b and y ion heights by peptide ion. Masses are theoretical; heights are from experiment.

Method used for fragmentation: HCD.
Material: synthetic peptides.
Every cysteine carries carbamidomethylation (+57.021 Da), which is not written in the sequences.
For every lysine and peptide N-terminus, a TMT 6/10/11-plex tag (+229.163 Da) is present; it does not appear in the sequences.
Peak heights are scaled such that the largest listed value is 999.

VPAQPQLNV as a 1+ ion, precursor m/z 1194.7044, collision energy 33
232.129 <20> [y2];
329.239 <889> [b1];
345.213 <40> [y3];
426.291 <60> [b2];
473.272 <20> [y4];
497.328 <280> [b3];
570.325 <619> [y5];
625.387 <999> [b4];
698.383 <30> [y6];
722.440 <20> [b5];
850.498 <170> [b6];
866.473 <300> [y8];
963.582 <110> [b7];
1077.625 <70> [b8]

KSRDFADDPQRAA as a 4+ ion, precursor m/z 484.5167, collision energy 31
271.656 <60> [y5²⁺];
315.868 <80> [b4³⁺];
388.569 <20> [b6³⁺];
426.912 <260> [b7³⁺];
445.252 <40> [y4];
465.254 <999> [b8³⁺];
497.605 <20> [b9³⁺];
540.291 <10> [b10³⁺];
542.305 <430> [y5];
639.864 <10> [b7²⁺];
657.331 <50> [y6];
697.377 <50> [b8²⁺];
772.358 <20> [y7]

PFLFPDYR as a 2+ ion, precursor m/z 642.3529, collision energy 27
175.119 <30> [y1];
338.182 <999> [y2];
474.291 <20> [b2];
587.375 <30> [b3];
734.444 <40> [b4];
946.524 <180> [b6]

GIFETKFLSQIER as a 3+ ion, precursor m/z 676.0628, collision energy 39
175.119 <150> [y1];
287.192 <30> [b1];
400.276 <30> [b2];
547.344 <20> [b3];
567.850 <60> [b6²⁺];
632.336 <20> [y5];
641.384 <50> [b7²⁺];
676.387 <999> [b4];
697.926 <40> [b8²⁺];
741.442 <30> [b9²⁺];
745.420 <10> [y6];
805.471 <40> [b10²⁺];
813.956 <20> [y11²⁺];
862.013 <10> [b11²⁺];
892.489 <10> [y7];
926.535 <30> [b12²⁺]

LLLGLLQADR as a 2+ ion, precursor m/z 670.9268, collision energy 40
175.119 <999> [y1];
290.146 <36> [y2];
343.254 <678> [b1];
361.183 <71> [y3];
456.338 <500> [b2];
489.242 <71> [y4];
569.422 <250> [b3];
602.326 <71> [y5];
626.444 <321> [b4];
715.410 <36> [y6];
739.528 <428> [b5];
772.431 <285> [y7];
852.612 <178> [b6];
885.515 <250> [y8];
980.671 <71> [b7];
998.599 <285> [y9];
1166.735 <107> [b9]

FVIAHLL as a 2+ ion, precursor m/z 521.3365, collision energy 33
245.186 <80> [y2];
377.239 <50> [b1];
382.245 <50> [y3];
399.247 <939> [b5²⁺];
453.282 <10> [y4];
455.789 <160> [b6²⁺];
476.307 <70> [b2];
589.391 <160> [b3];
660.428 <999> [b4];
797.487 <110> [b5]

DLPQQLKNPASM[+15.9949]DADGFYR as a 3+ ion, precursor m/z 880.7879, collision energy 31
175.119 <210> [y1];
338.182 <30> [y2];
345.197 <440> [b1];
458.281 <430> [b2];
485.251 <10> [y3];
542.272 <999> [y4];
555.334 <30> [b3];
623.264 <30> [y11²⁺];
641.400 <370> [b7²⁺];
657.299 <20> [y5];
683.393 <80> [b4];
698.422 <629> [b8²⁺];
728.336 <430> [y6];
746.948 <50> [b9²⁺];
782.467 <170> [b10²⁺];
811.451 <110> [b5];
825.983 <80> [b11²⁺];
843.363 <50> [y7];
899.500 <40> [b12²⁺];
915.456 <30> [y14²⁺];
924.535 <100> [b6];
957.014 <180> [b13²⁺];
979.486 <30> [y15²⁺];
992.532 <20> [b14²⁺];
1043.515 <20> [y16²⁺];
1050.046 <280> [b15²⁺];
1077.431 <50> [y9];
1078.557 <20> [b16²⁺];
1092.041 <140> [y17²⁺];
1152.091 <30> [b17²⁺];
1233.622 <50> [b18²⁺];
1245.521 <120> [y11];
1281.793 <30> [b7];
1359.563 <60> [y12]

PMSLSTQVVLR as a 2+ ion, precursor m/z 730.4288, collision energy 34
175.119 <999> [y1];
288.203 <100> [y2];
387.271 <70> [y3];
458.263 <200> [b2];
545.295 <230> [b3];
614.398 <80> [y5];
658.380 <230> [b4];
715.446 <230> [y6];
745.412 <200> [b5];
802.478 <200> [y7];
846.459 <100> [b6];
915.562 <180> [y8];
974.518 <330> [b7];
1002.594 <230> [y9];
1073.586 <220> [b8];
1133.635 <70> [y10];
1172.655 <120> [b9];
1285.739 <150> [b10]